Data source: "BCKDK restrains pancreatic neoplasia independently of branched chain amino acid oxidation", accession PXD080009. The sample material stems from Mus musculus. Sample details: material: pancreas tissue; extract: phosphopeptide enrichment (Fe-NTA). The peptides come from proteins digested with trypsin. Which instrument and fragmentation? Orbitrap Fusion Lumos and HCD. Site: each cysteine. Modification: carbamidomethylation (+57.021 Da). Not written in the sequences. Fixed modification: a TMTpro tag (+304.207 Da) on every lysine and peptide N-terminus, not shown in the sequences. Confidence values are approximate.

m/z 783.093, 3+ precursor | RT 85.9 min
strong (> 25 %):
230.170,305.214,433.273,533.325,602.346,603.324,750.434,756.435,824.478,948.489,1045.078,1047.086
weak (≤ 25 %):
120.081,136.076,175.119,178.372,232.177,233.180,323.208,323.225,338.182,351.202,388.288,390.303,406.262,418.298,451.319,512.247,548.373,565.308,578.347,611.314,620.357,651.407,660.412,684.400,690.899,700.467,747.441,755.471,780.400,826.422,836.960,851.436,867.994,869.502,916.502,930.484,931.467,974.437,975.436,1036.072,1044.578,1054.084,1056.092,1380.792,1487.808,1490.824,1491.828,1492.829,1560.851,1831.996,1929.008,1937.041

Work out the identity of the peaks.
y1 +R 175.12 | y2 +Y 338.18 | y4 +QV 565.31 | y6 +SQ 780.40 | y7 +A 851.44 | y8 +P 948.49 | y9 +K 1380.79 | y9 2+ 690.90 | y10 2+ +L 747.44 | y12 2+ +PG 824.48 | b1 +I 418.30 | b2 +D 533.33 | y8-H2O 930.48 | y8-NH3 931.47 | y14-H3PO4 1832.00 | y14-H3PO4 2+ 916.50 | b3-H3PO4 602.35 | b6-H3PO4 869.50 | b7-H3PO4 2+ 651.41 | a1 390.30 | precursor-H3PO4 3+ 750.43 | int PASQQ 512.25 | int PASQQV 611.31 | int PGLK 700.47 | imm. Y 136.08 | cleaved tag 305.21

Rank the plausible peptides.
IDS(ph)PGLKPASQQVYR
Probability correct: 99%

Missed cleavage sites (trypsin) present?
No missed cleavages.

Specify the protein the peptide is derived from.
Zona occludens protein 1 (Tjp1, B9EHJ3), residues 910 to 924.